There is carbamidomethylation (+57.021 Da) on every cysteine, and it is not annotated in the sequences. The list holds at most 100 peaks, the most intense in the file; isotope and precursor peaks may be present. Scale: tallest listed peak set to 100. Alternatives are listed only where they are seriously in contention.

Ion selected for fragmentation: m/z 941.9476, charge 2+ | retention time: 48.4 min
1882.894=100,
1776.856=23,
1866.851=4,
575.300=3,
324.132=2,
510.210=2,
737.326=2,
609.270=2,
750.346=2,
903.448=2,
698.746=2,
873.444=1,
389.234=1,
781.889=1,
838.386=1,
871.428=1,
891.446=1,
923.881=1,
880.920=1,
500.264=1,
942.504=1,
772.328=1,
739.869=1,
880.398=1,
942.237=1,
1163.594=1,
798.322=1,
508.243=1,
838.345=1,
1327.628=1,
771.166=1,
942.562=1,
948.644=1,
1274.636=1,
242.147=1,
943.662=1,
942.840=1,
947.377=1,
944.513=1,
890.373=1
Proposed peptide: HADWVGEEDRIGELEK 90%
Mods: none | Molecular formula: C81H123N23O29 | Calculated monoisotopic mass: 1881.8857 Da | Precursor error: -2.7 ppm | Intensity explained: 66% | Bonds covered: 5 of 15 | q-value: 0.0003 | From protein: OmpA-OmpF porin, OOP family (SAMN05444388_104169, A0A1M6V170) | Position in protein: 220-235 | Protein's organism: Flavobacterium johnsoniae
Identified fragments:
389.234 y3
575.300 y5
1274.636 y11
324.132 b3
510.210 b4
609.270 b5
500.264 y4-H2O
1882.894 precursor

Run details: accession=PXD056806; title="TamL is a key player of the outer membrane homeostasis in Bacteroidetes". Origin (species): Flavobacterium johnsoniae. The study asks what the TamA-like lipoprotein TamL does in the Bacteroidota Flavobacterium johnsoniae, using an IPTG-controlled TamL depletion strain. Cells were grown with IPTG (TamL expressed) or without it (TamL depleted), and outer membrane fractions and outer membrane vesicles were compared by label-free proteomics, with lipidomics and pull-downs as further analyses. Sample details: medium: CYE medium. The peptides result from digestion with trypsin. Instrument: timsTOF Pro.